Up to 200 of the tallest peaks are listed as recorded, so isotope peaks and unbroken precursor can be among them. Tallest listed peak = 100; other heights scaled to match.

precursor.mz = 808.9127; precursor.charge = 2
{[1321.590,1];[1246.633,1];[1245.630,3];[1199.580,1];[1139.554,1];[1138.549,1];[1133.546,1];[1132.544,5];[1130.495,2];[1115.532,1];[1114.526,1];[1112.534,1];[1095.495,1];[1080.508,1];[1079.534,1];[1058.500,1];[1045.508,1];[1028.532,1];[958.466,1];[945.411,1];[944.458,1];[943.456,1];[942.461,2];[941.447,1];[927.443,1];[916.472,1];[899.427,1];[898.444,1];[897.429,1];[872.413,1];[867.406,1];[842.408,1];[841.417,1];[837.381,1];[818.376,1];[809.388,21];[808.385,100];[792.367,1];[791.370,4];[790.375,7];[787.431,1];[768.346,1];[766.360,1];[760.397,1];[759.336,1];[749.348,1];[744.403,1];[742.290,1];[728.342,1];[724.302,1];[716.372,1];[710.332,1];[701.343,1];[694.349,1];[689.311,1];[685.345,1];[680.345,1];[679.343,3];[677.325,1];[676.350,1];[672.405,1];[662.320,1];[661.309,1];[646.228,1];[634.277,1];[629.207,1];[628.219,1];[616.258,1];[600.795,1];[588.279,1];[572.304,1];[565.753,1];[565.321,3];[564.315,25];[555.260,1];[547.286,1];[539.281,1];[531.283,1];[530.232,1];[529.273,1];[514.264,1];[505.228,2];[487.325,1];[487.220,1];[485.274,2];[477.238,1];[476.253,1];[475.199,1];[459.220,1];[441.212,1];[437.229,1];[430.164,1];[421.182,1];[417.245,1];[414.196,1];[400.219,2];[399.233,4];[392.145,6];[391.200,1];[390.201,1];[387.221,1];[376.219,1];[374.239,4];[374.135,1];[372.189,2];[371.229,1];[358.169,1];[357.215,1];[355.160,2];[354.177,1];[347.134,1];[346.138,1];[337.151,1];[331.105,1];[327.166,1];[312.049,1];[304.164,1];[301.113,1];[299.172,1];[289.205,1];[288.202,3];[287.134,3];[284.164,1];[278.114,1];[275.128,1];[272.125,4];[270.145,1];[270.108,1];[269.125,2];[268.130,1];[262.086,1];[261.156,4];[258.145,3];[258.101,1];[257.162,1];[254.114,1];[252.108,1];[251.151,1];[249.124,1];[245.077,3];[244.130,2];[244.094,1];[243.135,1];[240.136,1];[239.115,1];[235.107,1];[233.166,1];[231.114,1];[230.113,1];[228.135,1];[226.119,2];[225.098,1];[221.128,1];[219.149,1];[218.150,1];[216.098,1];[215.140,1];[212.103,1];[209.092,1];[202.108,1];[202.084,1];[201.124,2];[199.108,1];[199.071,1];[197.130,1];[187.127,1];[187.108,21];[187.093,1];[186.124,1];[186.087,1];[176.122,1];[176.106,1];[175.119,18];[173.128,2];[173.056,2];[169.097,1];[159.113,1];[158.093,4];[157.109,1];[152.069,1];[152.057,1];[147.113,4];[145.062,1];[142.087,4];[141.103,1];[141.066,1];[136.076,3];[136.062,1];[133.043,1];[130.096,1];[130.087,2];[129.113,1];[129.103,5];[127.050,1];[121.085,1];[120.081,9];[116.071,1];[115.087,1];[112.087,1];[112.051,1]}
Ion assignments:
| m/z | ion |
|---|---|
| 147.113 | y1 +K |
| 261.156 | y2 +N |
| 374.239 | y3 +L |
| 487.325 | y4 +I |
| 672.405 | y6 +NA |
| 787.431 | y7 +D |
| 916.472 | y8 +E |
| 1045.508 | y9 +E |
| 1132.544 | y10 +S |
| 1245.630 | y11 +L |
| 716.372 | y12++ +K(cm) |
| 186.087 | b2 +NA |
| 372.189 | b3 +K(cm) |
| 485.274 | b4 +L |
| 572.304 | b5 +S |
| 701.343 | b6 +E |
| 945.411 | b8 +ED |
| 530.232 | b9++ +N |
| 1130.495 | b10 +A |
| 565.753 | b10++ |
| 129.103 | y1-H2O |
| 130.087 | y1-NH3 |
| 244.130 | y2-NH3 |
| 357.215 | y3-NH3 |
| 514.264 | y9-H2O++ |
| 1114.526 | y10-H2O |
| 354.177 | b3-H2O |
| 355.160 | b3-NH3 |
| 158.093 | a2 |
| 299.172 | internal NAI |
| 301.113 | internal DNA |
| 371.229 | internal AK(cm)L |
| 387.221 | internal K(cm)LS |
| 414.196 | internal DNAI |
| 1115.532 | y10-H2O 13C |
| 1133.546 | y10 13C |
| 1246.633 | y11 13C |
Proposed peptide: NAK(cm)LSEEDNAILNK, probability 75%

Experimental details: Organisms in this study: Caenorhabditis elegans and Homo sapiens. Digestion of the proteins employed trypsin. Peptides were fragmented with HCD and the spectra were recorded on Q Exactive HF.